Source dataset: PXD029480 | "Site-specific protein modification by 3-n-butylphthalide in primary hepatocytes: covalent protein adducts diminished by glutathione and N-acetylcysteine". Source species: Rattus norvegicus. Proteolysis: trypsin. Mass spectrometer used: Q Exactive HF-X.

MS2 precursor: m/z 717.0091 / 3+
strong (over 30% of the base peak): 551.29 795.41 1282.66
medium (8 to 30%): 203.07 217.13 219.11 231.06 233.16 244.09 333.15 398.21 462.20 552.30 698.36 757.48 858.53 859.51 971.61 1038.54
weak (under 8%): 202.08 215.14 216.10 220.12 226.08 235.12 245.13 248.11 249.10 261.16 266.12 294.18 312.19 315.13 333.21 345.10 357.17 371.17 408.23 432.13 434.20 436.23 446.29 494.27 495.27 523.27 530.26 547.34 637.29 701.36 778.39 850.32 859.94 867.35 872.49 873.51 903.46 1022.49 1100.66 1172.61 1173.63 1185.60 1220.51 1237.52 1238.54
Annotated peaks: int. NS 202.08, b2 231.06, int. HP 235.12, b3 345.10, y7++ 398.21, b4 432.13, int. GIQH 436.23, y4 494.27, y5 551.29, y6 698.36, y13-H2O++ 701.36, y7-NH3 778.39, y7 795.41, b8-NH3 850.32, b8 867.35, y10 1038.54, y11 1185.60, b12-H2O 1237.52, y12 1282.66
Candidate: DDNSGIQHPFGSVPFGYGVR
Probability correct: 99%
Modifications: none
Elemental formula: C96H137N27O30
Mass error: +1.4 ppm
Intensity explained: 49%
Bonds covered: 10 of 19
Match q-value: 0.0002
Order not shown by the fragments: G5-H8, G11-V13, Y17-R20